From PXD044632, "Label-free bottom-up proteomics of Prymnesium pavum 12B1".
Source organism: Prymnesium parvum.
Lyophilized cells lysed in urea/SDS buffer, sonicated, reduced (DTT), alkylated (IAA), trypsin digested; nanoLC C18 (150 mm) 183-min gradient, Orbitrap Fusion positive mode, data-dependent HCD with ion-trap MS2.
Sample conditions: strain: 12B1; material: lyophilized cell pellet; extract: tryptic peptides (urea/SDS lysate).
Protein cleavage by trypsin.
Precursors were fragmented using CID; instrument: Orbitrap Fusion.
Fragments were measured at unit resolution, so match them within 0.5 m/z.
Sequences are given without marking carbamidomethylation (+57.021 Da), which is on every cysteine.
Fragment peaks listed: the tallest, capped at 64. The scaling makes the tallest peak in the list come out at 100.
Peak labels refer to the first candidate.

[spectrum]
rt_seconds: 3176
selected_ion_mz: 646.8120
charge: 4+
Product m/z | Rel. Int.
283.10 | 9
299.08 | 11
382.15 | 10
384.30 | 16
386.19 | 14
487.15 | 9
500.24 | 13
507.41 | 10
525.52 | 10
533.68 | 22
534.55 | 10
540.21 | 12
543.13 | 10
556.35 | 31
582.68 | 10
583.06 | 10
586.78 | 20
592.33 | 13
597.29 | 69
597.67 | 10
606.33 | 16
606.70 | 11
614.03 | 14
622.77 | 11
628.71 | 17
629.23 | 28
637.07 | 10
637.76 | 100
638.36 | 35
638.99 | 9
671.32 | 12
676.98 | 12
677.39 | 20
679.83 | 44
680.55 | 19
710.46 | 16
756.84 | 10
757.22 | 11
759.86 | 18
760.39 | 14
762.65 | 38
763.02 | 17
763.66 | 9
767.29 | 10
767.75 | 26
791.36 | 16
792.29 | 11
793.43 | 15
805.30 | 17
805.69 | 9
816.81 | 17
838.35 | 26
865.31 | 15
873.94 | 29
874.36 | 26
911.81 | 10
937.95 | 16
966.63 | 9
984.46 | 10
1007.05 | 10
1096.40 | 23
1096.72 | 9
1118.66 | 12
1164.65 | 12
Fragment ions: 984.46 y10, 679.83 y13 2+ +WST, 759.86 y14 2+ +C, 873.94 y16 2+ +NN, 937.95 y18 2+ +GA, 556.35 b5, 710.46 b7 +PG, 767.29 b8 +G, 384.30 b8 2+, 614.03 b12 2+, 865.31 b17 2+ or y16-H2O 2+, 966.63 y19 2+ or y10-H2O
Peptide: GLKPCPGGANNCWSTAGPGKNELAK
Estimated probability: 99%
Mods: only the fixed ones
Elemental formula: C109H174N34O35S2
Calculated monoisotopic mass: 2583.2322 Da
Error: -5.2 ppm
Explained intensity: 20%
Bonds covered: 7 of 24
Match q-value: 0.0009
Organism: Prymnesium parvum
Residues whose order the peaks leave open: G1-C5, P6-G7, W13-T15, A16-K25